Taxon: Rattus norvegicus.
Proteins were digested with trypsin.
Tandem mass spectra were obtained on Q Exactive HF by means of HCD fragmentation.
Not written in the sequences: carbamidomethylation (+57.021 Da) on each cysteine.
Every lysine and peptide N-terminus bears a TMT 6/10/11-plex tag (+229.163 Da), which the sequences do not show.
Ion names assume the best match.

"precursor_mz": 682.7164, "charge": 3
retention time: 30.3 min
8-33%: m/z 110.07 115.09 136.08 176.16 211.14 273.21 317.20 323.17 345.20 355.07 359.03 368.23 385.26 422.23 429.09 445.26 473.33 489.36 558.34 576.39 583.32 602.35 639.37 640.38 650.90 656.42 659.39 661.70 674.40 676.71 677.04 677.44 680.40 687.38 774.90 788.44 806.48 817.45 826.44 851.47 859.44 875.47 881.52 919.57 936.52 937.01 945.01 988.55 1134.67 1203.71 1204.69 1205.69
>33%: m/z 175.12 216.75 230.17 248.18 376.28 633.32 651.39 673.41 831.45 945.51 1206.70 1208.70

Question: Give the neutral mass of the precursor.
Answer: M = (m/z − 1.00728) × 3 = 2045.127 Da.

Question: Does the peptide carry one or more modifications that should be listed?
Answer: No, nothing to report.

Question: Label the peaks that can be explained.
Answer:
m/z 175.12: y1+
m/z 230.17: whole tag
m/z 317.20: a1+
m/z 323.17: PPQ internal
m/z 345.20: b1+
m/z 368.23: y3-NH3+
m/z 385.26: y3+
m/z 422.23: b5++
m/z 583.32: b8++
m/z 602.35: y11++
m/z 656.42: y6+
m/z 676.71: prec-H2O+++
m/z 677.04: prec-NH3+++
m/z 680.40: y12++
m/z 774.90: b12++
m/z 826.44: b5-NH3+
m/z 831.45: b13++
m/z 851.47: y15++
m/z 881.52: y8+
m/z 936.52: b15++
m/z 1203.71: y11+

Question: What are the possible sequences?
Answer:
  DVNERPPQPQASIPLR: 99%

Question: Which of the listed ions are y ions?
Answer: y1, y3, y6, y8, y11, y12 and y15.

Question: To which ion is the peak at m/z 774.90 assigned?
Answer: m/z 774.90 corresponds to b12++, i.e. the first 12 residues (DVNERPPQPQAS), charge 2+.

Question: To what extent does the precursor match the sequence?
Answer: The calculated value is m/z 682.7146, and the resulting error is +2.6 ppm.